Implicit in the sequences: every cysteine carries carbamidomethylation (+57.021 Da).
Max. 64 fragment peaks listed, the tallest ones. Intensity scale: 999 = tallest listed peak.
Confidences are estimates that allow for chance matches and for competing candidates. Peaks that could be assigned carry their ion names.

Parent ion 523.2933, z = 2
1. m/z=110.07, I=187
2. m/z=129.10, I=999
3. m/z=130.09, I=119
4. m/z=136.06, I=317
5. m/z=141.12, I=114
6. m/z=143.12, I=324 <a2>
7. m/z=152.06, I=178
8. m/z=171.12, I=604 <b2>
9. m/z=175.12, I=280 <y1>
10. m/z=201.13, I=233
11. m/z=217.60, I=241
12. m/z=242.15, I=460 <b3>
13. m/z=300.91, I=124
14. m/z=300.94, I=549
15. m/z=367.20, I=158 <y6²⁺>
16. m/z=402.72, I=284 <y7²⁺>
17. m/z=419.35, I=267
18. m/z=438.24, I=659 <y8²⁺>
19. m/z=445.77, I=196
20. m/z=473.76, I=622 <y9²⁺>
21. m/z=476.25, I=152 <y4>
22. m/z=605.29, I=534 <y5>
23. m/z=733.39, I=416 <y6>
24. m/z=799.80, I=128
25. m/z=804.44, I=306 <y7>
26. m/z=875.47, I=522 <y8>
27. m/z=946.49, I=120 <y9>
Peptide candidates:
#1 VAAAKEEATR 99%
Mods: none
Mass error: +15.0 ppm
Intensity explained: 60%
Backbone bonds with an ion: 7 of 9
Source protein: ATP synthase subunit b (atpF, A0A2X0QP91)
Observed mass: 1044.572 Da
Termini: one end was not made by the enzyme

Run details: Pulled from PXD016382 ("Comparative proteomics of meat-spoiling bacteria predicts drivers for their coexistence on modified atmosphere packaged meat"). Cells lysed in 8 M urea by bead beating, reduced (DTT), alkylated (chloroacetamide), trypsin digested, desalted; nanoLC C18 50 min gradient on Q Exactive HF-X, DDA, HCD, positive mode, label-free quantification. Experimental condition: material: bacterial cells; medium: meat simulation medium; time: exponential growth phase. Proteolytic enzyme: trypsin. Instrument: Q Exactive HF-X (fragmentation by HCD).